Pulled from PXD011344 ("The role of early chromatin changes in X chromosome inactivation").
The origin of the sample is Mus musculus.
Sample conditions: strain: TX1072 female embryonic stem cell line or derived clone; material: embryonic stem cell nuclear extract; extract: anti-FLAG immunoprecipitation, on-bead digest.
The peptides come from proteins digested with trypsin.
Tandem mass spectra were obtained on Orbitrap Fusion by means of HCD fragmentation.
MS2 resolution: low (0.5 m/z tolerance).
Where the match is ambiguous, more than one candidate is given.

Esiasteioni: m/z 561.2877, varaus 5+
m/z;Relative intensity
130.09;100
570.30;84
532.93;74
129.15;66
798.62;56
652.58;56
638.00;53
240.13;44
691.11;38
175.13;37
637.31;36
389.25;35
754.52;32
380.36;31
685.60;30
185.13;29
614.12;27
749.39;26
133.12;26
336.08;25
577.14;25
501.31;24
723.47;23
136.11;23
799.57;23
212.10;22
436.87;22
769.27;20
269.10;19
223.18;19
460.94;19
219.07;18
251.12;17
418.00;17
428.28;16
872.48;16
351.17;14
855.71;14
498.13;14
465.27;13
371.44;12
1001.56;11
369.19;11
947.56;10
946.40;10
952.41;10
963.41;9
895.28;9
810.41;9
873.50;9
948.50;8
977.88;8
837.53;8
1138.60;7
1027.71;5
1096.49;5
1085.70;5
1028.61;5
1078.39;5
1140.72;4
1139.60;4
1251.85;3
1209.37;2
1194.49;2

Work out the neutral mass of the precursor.
First m/z − 1.00728, then × 5: 2801.402 Da.

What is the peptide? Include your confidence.
[Gln->pyro-Glu]-QQQMHIVDMLSKEIHELQNKVDR (99%)

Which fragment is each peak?
y1 175.13, a2 212.10, b2-NH3 223.18, b2 240.13, b3-NH3 351.17, y6^2 380.36, y3 389.25, y7^2 436.87, y8^2 501.31, y13^3 532.93, y14^3 or y9^2 570.30, y16^3 652.58, y17^3 685.60, y11^2 691.11, y18^3 723.47, b6 749.39, y13^2 798.62, y7 872.48, y7 isotope 873.50, b8-NH3 946.40, b8 963.41, y16^2 977.88, y8 1001.56, y17^2 1027.71, y9 1138.60, y9 isotope 1139.60, y20-H2O^2 1209.37, y10 1251.85

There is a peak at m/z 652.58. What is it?
Ion: y16^3. m/z: 652.58. Corresponds to the last 16 residues (DMLSKEIHELQNKVDR), charge 3+.

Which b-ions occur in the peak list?
b2, b6 and b8.

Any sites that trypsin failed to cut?
2 (after K12 and K20).

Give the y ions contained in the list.
y1, y3, y6, y7, y8, y9, y10, y11, y13, y16, y17 and y18.